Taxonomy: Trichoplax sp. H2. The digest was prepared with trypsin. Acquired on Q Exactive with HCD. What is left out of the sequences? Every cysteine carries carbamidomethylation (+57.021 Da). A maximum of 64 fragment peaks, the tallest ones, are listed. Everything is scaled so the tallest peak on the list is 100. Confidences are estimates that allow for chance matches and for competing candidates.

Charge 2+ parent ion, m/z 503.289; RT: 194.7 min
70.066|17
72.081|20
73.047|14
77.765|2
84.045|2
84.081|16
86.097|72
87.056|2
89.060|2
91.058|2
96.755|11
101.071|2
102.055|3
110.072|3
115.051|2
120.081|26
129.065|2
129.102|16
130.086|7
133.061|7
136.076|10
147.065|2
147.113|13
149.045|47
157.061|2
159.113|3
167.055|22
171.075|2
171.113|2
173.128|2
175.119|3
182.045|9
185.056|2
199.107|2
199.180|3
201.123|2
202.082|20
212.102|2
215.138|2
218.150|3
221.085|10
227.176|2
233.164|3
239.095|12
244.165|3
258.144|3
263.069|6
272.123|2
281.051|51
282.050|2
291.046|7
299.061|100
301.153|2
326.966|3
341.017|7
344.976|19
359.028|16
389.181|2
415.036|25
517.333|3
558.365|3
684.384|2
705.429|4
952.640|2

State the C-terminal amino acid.
K, that is, lysine.

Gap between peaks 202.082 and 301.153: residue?
Observed difference: 99.071. Matching residue: valine (V). Residue mass: 99.068.

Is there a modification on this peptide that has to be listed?
Modifications to report: none.

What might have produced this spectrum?
1. SNVFGLLQK (0.90)

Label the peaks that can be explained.
72.08 -> V immonium | 84.05 -> Q-NH3 immonium | 84.08 -> K-NH3 immonium | 86.10 -> L/I immonium | 87.06 -> N immonium | 101.07 -> Q immonium | 120.08 -> F immonium | 129.10 -> y1-H2O | 130.09 -> y1-NH3 | 147.11 -> y1 | 185.06 -> b2-NH3 | 202.08 -> b2 | 258.14 -> y2-NH3 | 301.15 -> b3 | 558.37 -> y5 | 705.43 -> y6

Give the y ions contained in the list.
y1, y5 and y6.

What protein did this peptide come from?
Calponin-homology (CH) domain-containing protein (TRIADDRAFT_61380, B3SAU1, Trichoplax adhaerens), residues 1313 to 1321.

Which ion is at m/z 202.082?
Assignment for m/z 202.082: b2, i.e. the first 2 residues (SN), charge 1+.